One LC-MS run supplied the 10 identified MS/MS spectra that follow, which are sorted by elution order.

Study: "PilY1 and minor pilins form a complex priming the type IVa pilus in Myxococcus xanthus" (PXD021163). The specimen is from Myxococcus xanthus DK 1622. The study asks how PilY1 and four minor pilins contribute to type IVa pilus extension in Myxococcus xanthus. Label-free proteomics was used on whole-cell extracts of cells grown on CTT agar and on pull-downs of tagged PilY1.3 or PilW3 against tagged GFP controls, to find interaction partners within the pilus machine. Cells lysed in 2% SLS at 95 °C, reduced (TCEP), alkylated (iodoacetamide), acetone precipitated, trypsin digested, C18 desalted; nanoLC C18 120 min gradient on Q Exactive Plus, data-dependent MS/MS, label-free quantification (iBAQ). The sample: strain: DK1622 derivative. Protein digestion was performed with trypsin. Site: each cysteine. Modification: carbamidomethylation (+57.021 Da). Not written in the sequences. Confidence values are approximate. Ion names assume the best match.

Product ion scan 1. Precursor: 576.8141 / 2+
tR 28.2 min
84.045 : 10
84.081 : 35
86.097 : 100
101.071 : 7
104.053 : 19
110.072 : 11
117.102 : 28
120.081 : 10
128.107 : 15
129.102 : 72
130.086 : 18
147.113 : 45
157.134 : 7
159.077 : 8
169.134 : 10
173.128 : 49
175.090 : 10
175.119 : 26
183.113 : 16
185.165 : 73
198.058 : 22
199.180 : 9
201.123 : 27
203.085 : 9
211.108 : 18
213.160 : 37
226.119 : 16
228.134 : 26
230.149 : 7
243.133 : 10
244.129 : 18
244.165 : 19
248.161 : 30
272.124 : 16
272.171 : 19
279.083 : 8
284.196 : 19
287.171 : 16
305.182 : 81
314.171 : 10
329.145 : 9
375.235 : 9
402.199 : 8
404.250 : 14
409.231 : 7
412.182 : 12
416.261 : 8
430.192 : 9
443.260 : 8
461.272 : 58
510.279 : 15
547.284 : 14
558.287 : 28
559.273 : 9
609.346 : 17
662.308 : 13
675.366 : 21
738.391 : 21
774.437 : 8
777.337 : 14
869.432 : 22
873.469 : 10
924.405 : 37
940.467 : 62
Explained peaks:
m/z 175.119: y1 +R
m/z 272.171: y2 +P
m/z 409.231: y3 +H
m/z 510.279: y4 +T
m/z 609.346: y5 +V
m/z 305.182: y5^2
m/z 738.391: y6 +E
m/z 869.432: y7 +M
m/z 940.467: y8 +A
m/z 213.160: b2 +VI
m/z 284.196: b3 +A
m/z 185.165: a2
m/z 84.045: imm. E-18
m/z 86.097: imm. L/I
m/z 104.053: imm. M
m/z 110.072: imm. H
Proposed peptides:
* VIAMEVTHPR	almost certain, 99%
Mods: none
Mass error: +1.3 ppm
Bonds covered: 8 of 9
Species: Myxococcus xanthus
Order taken from the database: V1-I2
Likely interfering peptide: VQFDDGDTVR, charge 2, m/z 576.27; its peaks: b2 228.134, y3 375.235, y5 547.284, y6 662.308, y7 777.337, y8 924.405

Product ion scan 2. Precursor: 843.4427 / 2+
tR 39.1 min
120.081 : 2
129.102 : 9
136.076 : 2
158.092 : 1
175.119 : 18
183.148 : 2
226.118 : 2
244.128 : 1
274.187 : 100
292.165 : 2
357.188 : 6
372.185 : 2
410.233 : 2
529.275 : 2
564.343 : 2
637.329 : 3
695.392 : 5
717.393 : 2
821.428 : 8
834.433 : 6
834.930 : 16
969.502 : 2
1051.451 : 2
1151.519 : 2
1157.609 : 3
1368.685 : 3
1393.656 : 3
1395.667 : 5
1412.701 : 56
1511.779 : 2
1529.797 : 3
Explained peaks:
m/z 175.119: y1 +R
m/z 274.187: y2 +V
m/z 717.393: y6
m/z 1157.609: y10
m/z 1529.797: y14
m/z 357.188: b3 +RAE
m/z 529.275: b5 +AT
m/z 969.502: b9
m/z 1412.701: b13
m/z 1511.779: b14 +V
m/z 158.092: y1-17
m/z 372.185: y3-17
m/z 1395.667: b13-17
m/z 834.433: parent-18^2
m/z 834.930: parent-17^2
Proposed peptides:
* RAEATPLTEQSIDVR	highly likely, 90%
Mods: none
Mass error: -2.1 ppm
Bonds covered: 6 of 14
Species: Myxococcus xanthus
Order taken from the database: A2-E3, A4-T5, P6-E9, Q10-D13

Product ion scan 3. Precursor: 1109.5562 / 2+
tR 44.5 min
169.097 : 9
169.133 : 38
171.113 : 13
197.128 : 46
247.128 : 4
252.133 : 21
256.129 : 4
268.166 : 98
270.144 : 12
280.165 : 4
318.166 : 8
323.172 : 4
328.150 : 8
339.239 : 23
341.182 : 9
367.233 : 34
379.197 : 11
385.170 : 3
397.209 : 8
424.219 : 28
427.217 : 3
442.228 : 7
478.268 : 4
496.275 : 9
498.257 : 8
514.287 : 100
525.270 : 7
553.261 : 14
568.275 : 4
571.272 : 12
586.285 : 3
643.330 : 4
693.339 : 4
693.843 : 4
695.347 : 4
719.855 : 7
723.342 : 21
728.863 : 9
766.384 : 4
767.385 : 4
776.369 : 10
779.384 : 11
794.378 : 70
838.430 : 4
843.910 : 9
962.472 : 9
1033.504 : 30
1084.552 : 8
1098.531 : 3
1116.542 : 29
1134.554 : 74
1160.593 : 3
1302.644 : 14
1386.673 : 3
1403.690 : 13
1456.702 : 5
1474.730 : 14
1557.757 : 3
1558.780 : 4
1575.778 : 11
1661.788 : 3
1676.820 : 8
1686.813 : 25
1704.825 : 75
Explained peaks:
m/z 247.128: y2 +VE
m/z 318.166: y3 +A
m/z 514.287: y5 +PV
m/z 643.330: y6 +E
m/z 1084.552: y11
m/z 586.285: b7
m/z 723.342: b8 +H
m/z 794.378: b9 +A
m/z 962.472: b11 +PA
m/z 1033.504: b12 +A
m/z 1134.554: b13 +T
m/z 1302.644: b15 +PA
m/z 1403.690: b16 +T
m/z 1474.730: b17 +A
m/z 1575.778: b18 +T
m/z 1704.825: b19 +E
m/z 496.275: y5-18
m/z 568.275: b7-18
m/z 776.369: b9-18
m/z 1116.542: b13-18
m/z 693.339: b16-18^2
m/z 728.863: b17-18^2
m/z 1557.757: b18-18
m/z 779.384: b18-18^2
m/z 1686.813: b19-18
m/z 843.910: b19-18^2
m/z 695.347: a8
m/z 766.384: a9
m/z 1676.820: a19
m/z 169.097: int AP
m/z 169.133: int PV-28
m/z 171.113: int VA
m/z 197.128: int PV
m/z 252.133: int ATP-18
m/z 268.166: int PVA
m/z 270.144: int ATP
m/z 328.150: int TEP
m/z 341.182: int PAAT
m/z 367.233: int PVAV
m/z 397.209: int EPVA
m/z 427.217: int TEPV
m/z 442.228: int PATAT
m/z 571.272: int PATATE
m/z 693.843: b16-18^2 iso1
Proposed peptides:
* EAATAAAHAPAATPATATEPVAVE	almost certain, 99%
Mods: none
Mass error: +2.9 ppm
Bonds covered: 13 of 23
Species: Myxococcus xanthus
Order taken from the database: E1-A7, P10-A11, P14-A15, P20-V21, V23-E24

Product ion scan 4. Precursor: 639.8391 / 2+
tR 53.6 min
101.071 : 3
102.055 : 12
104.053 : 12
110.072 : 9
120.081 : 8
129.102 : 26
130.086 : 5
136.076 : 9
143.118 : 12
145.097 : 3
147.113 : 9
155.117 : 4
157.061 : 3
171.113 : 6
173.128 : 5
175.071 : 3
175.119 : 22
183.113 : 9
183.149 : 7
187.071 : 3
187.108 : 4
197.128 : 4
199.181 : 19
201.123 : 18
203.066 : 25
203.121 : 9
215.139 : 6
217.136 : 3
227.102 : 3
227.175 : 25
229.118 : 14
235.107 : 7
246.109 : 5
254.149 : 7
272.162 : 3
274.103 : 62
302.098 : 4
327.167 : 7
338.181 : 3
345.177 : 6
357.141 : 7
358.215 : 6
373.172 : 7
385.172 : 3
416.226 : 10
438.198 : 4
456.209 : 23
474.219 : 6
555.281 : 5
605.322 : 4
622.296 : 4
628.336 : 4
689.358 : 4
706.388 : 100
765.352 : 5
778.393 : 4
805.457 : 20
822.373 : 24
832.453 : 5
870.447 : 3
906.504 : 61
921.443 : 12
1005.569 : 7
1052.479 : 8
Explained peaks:
m/z 175.119: y1 +R
m/z 706.388: y6
m/z 805.457: y7 +V
m/z 906.504: y8 +T
m/z 1005.569: y9 +V
m/z 203.066: b2 +SD
m/z 274.103: b3 +A
m/z 373.172: b4 +V
m/z 474.219: b5 +T
m/z 689.358: y6-17
m/z 456.209: b5-18
m/z 555.281: b6-18
m/z 175.071: a2
m/z 246.109: a3
m/z 345.177: a4
m/z 143.118: int AV-28
m/z 171.113: int AV
m/z 173.128: int VT-28
m/z 183.113: int VT-18
m/z 187.071: int DA
m/z 197.128: int VP
m/z 201.123: int VT
m/z 235.107: int AY
m/z 254.149: int AVT-18
m/z 272.162: int AVT
m/z 136.076: imm. Y
Proposed peptides:
* SDAVTVPSAYLR	almost certain, 99%
Mods: none
Mass error: +1.6 ppm
Bonds covered: 6 of 11
Species: Myxococcus xanthus
Order taken from the database: S1-D2, P7-L11

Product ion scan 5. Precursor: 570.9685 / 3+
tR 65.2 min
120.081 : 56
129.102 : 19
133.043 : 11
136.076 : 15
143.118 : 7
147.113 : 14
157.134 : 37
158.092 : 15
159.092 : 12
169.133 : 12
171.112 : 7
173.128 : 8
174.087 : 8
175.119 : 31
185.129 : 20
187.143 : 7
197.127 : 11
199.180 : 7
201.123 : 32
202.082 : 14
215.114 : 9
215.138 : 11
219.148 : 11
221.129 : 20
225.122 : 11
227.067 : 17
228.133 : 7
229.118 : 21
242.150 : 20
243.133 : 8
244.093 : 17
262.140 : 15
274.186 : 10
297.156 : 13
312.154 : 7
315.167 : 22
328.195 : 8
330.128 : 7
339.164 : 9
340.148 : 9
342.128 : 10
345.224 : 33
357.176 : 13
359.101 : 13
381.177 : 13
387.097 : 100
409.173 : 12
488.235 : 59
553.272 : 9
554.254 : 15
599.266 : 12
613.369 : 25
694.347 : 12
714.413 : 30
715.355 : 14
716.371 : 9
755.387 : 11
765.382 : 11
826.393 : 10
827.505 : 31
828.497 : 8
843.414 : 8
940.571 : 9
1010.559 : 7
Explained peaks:
m/z 147.113: y1 +K
m/z 262.140: y2 +D
m/z 488.235: y4 +PE
m/z 715.355: y6 +VQ
m/z 843.414: y7 +Q
m/z 185.129: b2 +AL
m/z 755.387: b8
m/z 129.102: y1-18
m/z 599.266: y5-17
m/z 826.393: y7-17
m/z 157.134: a2
Proposed peptides:
* ALEEALGALQVQPEDK	highly likely, 90%
Mods: none
Mass error: +0.1 ppm
Bonds covered: 7 of 15
Species: Myxococcus xanthus
Order taken from the database: A1-L2, E3-A8, V11-Q12, P13-E14

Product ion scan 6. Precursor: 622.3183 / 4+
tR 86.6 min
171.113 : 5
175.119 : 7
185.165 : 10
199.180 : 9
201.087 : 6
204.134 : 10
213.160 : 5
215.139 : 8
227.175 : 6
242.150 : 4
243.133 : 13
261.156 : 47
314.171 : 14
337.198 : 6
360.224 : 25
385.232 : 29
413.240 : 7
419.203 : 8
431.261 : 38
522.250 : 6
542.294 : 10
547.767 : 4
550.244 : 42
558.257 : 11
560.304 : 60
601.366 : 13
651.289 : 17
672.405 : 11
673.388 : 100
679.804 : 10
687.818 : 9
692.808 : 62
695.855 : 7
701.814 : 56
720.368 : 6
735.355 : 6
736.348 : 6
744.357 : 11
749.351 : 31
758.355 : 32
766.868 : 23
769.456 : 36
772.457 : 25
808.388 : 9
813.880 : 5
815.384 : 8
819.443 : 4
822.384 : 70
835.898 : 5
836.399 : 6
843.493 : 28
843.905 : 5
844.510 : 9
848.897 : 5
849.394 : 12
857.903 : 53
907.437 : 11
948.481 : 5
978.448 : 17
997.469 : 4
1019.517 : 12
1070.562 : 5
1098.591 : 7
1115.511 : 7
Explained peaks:
m/z 204.134: y2 +GK
m/z 261.156: y3 +G
m/z 360.224: y4 +V
m/z 431.261: y5 +A
m/z 560.304: y6 +E
m/z 673.388: y7 +I
m/z 337.198: y7^2
m/z 772.457: y8 +V
m/z 843.493: y9 +A
m/z 419.203: b3 +RDF
m/z 550.244: b4 +M
m/z 815.384: b7 +PPA
m/z 978.448: b8 +Y
m/z 1115.511: b9 +H
m/z 558.257: b9^2
m/z 651.289: b11^2 +EG
m/z 701.814: b12^2 +T
m/z 758.355: b13^2 +L
m/z 822.384: b14^2 +Q
m/z 857.903: b15^2 +A
m/z 907.437: b16^2 +V
m/z 542.294: y6-18
m/z 413.240: y9-18^2
m/z 692.808: b12-18^2
m/z 749.351: b13-18^2
m/z 848.897: b15-18^2
m/z 849.394: b15-17^2
m/z 522.250: a4
m/z 171.113: int AV
m/z 185.165: int VI-28
m/z 201.087: int EA
m/z 213.160: int VI
m/z 215.139: int TL
m/z 242.150: int LQ
m/z 243.133: int IE
m/z 314.171: int IEA
Proposed peptides:
* RDFMPPAYHEGTLQAVIEAVGGK	almost certain, 99%
Mods: none
Mass error: +0.7 ppm
Bonds covered: 16 of 22
Species: Myxococcus xanthus
Order taken from the database: R1-F3, P5-A7, E10-G11, G22-K23

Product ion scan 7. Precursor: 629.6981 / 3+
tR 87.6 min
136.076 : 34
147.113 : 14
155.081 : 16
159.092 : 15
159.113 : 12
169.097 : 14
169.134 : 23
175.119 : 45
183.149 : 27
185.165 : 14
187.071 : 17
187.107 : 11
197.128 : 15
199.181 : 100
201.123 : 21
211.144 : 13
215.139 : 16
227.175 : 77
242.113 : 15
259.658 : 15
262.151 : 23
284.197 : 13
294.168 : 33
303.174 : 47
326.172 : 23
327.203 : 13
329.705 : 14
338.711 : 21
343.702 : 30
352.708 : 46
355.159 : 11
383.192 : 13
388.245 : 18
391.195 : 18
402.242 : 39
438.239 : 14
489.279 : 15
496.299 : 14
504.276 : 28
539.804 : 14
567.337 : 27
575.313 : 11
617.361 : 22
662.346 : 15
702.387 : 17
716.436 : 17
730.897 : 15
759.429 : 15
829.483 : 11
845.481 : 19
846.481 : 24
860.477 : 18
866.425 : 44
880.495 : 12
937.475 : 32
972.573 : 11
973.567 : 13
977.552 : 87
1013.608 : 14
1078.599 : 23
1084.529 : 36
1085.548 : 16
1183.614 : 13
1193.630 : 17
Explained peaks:
m/z 175.119: y1 +R
m/z 496.299: y4 +AHL
m/z 567.337: y5 +A
m/z 880.495: y8 +EAI
m/z 977.552: y9 +P
m/z 489.279: y9^2
m/z 1078.599: y10 +T
m/z 539.804: y10^2
m/z 1193.630: y11 +D
m/z 702.387: y13^2 +PL
m/z 730.897: y14^2 +G
m/z 227.175: b2 +IL
m/z 199.181: a2
m/z 242.113: int SGP
m/z 326.172: int PLD
m/z 327.203: int AIAA
m/z 383.192: int GPLD
Proposed peptides:
* ILISGPLDTPEAIAAHLR	almost certain, 99%
Mods: none
Mass error: +5.3 ppm
Bonds covered: 10 of 17
Species: Myxococcus xanthus
Order taken from the database: I3-S4, P6-L7, E11-I13, A15-L17

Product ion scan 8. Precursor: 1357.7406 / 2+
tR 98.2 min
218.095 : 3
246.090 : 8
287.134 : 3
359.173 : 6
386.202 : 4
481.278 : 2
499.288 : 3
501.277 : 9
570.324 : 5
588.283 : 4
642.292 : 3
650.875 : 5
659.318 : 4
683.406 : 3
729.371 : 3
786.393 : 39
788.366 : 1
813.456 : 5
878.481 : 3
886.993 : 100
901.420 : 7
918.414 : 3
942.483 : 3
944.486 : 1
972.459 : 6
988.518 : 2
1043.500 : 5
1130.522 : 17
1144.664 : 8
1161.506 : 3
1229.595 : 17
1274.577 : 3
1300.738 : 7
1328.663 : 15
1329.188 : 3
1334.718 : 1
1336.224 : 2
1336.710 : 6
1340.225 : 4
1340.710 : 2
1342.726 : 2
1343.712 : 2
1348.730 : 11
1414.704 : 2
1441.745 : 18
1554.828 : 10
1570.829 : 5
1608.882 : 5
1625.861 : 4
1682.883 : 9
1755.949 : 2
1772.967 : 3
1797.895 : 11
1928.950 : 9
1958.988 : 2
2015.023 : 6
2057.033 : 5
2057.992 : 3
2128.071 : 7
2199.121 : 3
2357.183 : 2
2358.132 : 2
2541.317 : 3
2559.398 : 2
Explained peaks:
m/z 1144.664: y11
m/z 1300.738: y12 +R
m/z 813.456: y15^2 +PVE
m/z 1772.967: y16 +F
m/z 886.993: y16^2
m/z 287.134: b4
m/z 386.202: b5 +V
m/z 499.288: b6 +L
m/z 570.324: b7 +A
m/z 683.406: b8 +L
m/z 942.483: b11 +GSD
m/z 1414.704: b15
m/z 1570.829: b16 +R
m/z 1608.882: y15-17
m/z 1755.949: y16-17
m/z 878.481: y16-17^2
m/z 2015.023: y19-17
m/z 2199.121: y21-17
m/z 481.278: b6-18
m/z 988.518: b20-18^2
m/z 1348.730: parent-18^2
Proposed peptides:
* ASGAVLALGSDFPVERPNVLAGLYAAR	highly likely, 90%
Mods: none
Mass error: +4.2 ppm
Bonds covered: 9 of 26
Species: Myxococcus xanthus
Order taken from the database: A1-A4, G9-D11, P13-E15, P17-R27

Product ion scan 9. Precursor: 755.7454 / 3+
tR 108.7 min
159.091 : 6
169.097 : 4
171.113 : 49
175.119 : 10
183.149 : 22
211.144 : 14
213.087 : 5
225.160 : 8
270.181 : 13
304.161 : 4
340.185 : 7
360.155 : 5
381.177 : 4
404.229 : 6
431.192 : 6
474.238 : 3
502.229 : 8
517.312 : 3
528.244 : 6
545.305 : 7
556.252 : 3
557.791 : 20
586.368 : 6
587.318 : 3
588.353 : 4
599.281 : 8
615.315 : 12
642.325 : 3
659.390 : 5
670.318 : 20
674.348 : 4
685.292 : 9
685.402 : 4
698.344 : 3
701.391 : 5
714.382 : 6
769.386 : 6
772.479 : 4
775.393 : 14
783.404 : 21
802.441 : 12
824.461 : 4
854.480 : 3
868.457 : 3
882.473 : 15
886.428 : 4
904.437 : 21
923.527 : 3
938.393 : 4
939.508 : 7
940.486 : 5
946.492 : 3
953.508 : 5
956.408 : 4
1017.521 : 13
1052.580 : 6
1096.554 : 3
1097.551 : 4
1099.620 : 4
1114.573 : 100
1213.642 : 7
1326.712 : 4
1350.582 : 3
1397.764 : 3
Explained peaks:
m/z 175.119: y1 +R
m/z 304.161: y2 +E
m/z 545.305: y4 +QL
m/z 674.348: y5 +E
m/z 775.393: y6 +T
m/z 904.437: y7 +E
m/z 1017.521: y8 +L
m/z 1114.573: y9 +P
m/z 557.791: y9^2
m/z 1213.642: y10 +V
m/z 1397.764: y12 +AL
m/z 171.113: b2 +AV
m/z 270.181: b3 +V
m/z 868.457: b9
m/z 1052.580: b11 +AL
m/z 886.428: y7-18
m/z 1096.554: y9-18
m/z 1097.551: y9-17
m/z 517.312: b6-18
m/z 169.097: int PA
m/z 183.149: int PL-28
m/z 211.144: int PL
m/z 213.087: int PD
m/z 340.185: int PLE
m/z 360.155: int PDF
m/z 381.177: int PAPD
m/z 431.192: int APDF
m/z 502.229: int PDFAA
m/z 528.244: int PAPDF
m/z 599.281: int PAPDFA
m/z 615.315: int PDFAAL
Proposed peptides:
* AVVPAPDFAALVPLETEQLER	almost certain, 99%
Mods: none
Mass error: +4.0 ppm
Bonds covered: 12 of 20
Species: Myxococcus xanthus
Order taken from the database: A1-V2, P4-A9, A10-L11, Q18-L19

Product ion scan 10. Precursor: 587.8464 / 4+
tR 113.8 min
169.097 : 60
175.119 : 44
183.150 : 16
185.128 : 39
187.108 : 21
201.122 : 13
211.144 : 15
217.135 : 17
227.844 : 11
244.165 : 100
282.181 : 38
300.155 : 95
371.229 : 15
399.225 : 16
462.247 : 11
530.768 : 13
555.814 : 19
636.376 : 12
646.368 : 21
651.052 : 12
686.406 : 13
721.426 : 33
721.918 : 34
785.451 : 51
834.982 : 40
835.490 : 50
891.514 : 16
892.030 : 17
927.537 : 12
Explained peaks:
m/z 175.119: y1 +R
m/z 636.376: y13^2
m/z 721.426: y15^2 +AV
m/z 785.451: y16^2 +Q
m/z 834.982: y17^2 +V
m/z 891.514: y18^2 +I
m/z 185.128: b2 +LA
m/z 300.155: b3 +D
m/z 399.225: b4 +V
m/z 371.229: a4
m/z 169.097: int PA
m/z 183.150: int PL-28
m/z 211.144: int PL
m/z 282.181: int PAI
m/z 835.490: y17^2 iso1
Proposed peptides:
* LADVPAIVQAVAARFGAGPLAGKR	highly likely, 90%
Mods: none
Mass error: +3.3 ppm
Bonds covered: 9 of 23
Species: Myxococcus xanthus
Order taken from the database: L1-A2, P5-A6, A10-V11, A12-K23